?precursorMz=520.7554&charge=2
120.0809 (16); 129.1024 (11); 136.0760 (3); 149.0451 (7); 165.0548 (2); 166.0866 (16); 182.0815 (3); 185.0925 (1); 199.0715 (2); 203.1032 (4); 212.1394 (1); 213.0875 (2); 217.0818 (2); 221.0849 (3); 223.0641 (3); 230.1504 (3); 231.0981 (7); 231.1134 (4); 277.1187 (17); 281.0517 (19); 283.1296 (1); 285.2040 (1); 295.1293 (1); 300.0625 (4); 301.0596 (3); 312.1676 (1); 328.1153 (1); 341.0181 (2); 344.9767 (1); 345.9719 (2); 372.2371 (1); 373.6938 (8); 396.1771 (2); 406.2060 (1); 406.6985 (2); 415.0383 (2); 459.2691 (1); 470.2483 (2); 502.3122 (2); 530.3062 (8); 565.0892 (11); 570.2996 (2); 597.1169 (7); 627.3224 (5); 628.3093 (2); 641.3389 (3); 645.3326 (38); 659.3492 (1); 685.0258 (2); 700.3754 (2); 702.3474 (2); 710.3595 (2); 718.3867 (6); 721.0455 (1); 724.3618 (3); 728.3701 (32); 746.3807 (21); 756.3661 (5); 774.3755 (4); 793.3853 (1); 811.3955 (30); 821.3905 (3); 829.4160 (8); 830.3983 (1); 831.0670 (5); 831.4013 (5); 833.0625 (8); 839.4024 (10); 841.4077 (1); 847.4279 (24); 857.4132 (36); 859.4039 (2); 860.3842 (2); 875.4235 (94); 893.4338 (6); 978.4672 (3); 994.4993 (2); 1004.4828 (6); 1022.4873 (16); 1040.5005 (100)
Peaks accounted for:
m/z 166.0866: y1 +F
m/z 295.1293: y2 +E
m/z 396.1771: y3 +T
m/z 285.2040: b2 +RK
m/z 372.2371: b3 +S
m/z 459.2691: b4 +S
m/z 530.3062: b5 +A
m/z 645.3326: b6 +D
m/z 746.3807: b7 +T
m/z 373.6938: b7²⁺
m/z 875.4235: b8 +E
m/z 277.1187: y2-H2O
m/z 627.3224: b6-H2O
m/z 628.3093: b6-NH3
m/z 728.3701: b7-H2O
m/z 857.4132: b8-H2O
m/z 502.3122: a5
m/z 718.3867: a7
m/z 847.4279: a8
m/z 1040.5005: prec
m/z 199.0715: int(DT-H2O)
m/z 203.1032: int(TE-CO)
m/z 213.0875: int(TE-H2O)
m/z 217.0818: int(DT)
m/z 231.0981: int(TE)
m/z 120.0809: imm. F
Call: RKSSADTEF [firm, 99%]
Modified residues: none
Chemical formula: C43H69N13O17
Bond coverage: 7 of 8
Protein match: 3'-5' RNA helicase YTHDC2 (YTHDC2, Q9H6S0)
Taxon: Homo sapiens
Neutral mass: 1039.496 Da
Order not shown by the fragments: R1-K2

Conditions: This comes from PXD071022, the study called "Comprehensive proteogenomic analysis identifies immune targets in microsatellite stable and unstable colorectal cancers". Organism of origin: Homo sapiens. The peptides under study were measured in the absence of a protease digestion step. Source instrument: Orbitrap Ascend.